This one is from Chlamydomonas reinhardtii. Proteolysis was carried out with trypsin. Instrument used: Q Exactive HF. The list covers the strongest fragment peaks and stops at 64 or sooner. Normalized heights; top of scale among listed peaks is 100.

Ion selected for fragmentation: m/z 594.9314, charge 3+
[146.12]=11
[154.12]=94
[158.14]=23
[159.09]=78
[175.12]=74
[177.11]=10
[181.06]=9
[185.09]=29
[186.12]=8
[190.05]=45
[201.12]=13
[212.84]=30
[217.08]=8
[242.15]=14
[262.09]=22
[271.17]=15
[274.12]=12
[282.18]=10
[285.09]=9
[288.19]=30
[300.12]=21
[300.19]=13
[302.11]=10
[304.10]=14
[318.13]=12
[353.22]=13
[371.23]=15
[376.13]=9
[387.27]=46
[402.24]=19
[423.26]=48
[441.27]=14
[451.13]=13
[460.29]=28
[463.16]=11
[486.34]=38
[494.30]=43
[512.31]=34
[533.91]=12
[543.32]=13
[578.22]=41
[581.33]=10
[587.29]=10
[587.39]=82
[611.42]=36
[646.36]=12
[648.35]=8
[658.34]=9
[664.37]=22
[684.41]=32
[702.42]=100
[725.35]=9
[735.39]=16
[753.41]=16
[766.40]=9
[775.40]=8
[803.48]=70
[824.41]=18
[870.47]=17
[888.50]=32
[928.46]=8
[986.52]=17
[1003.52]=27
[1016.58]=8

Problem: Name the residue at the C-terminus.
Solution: That is arginine (R).

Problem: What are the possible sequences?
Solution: (ac)-M(ox)NM(ox)NSQDWDTVVLR 0.99

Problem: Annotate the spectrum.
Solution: y6+ at 702.42; y5+ at 587.39; immonium W at 159.09; y1+ at 175.12; y3+ at 387.27; b1+ at 190.05; y4+ at 486.34; y7+ at 888.50; y6-H2O+ at 684.41; y8+ at 1003.52; y2-NH3+ at 271.17; b2+ at 304.10; internal TVV at 300.19; b3+ at 451.13; internal NM(ox)NS at 463.16; internal TVV-H2O at 282.18; internal NM(ox)N at 376.13

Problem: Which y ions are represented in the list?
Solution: y1, y3, y4, y5, y6, y7 and y8.